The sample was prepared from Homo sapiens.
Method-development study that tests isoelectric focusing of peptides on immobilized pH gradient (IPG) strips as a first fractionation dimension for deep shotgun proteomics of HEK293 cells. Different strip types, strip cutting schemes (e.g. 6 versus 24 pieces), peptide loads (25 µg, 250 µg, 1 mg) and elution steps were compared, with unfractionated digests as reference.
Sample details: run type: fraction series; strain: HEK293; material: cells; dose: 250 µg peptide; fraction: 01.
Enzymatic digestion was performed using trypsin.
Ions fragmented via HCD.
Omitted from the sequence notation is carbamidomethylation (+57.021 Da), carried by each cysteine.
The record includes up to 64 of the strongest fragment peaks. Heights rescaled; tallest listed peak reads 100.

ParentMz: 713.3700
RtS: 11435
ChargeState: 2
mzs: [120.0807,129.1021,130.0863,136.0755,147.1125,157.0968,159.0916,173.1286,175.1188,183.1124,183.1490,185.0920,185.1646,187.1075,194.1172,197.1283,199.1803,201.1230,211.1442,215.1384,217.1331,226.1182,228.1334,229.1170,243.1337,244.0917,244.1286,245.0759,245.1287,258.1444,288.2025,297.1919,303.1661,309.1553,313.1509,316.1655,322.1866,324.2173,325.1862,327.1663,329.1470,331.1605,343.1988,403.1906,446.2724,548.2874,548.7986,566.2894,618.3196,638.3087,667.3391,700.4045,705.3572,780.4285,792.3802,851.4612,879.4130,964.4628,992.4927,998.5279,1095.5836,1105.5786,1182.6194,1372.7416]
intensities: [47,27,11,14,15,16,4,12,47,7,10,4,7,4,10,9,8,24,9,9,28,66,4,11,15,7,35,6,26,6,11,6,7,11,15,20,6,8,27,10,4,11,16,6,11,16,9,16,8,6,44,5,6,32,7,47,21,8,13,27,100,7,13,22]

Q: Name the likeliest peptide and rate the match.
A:
1) [Carbamyl]-SLSPFAITYLDR - 99%

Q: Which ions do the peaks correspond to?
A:
- 1095.58: y9
- 226.12: b2-H2O
- 120.08: imm F
- 851.46: y7
- 175.12: y1
- 667.34: y5
- 244.13: b2
- 780.43: y6
- 217.13: int. PF-CO
- 998.53: y8
- 245.13: int. PF
- 201.12: int. LS
- 316.17: int. PFA
- 157.10: int. SP-CO
- 566.29: y4
- 313.15: b3-H2O
- 136.08: imm Y
- 1182.62: y10
- 173.13: int. LS-CO
- 229.12: int. LD
- 331.16: b3
- 197.13: int. IT-H2O
- 215.14: int. IT
- 183.11: int. LS-H2O
- 303.17: a3
- 185.09: int. SP

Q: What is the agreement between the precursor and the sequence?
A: Calculation gives m/z 713.3723, hence an error of -3.2 ppm.

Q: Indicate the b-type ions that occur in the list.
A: b2 and b3.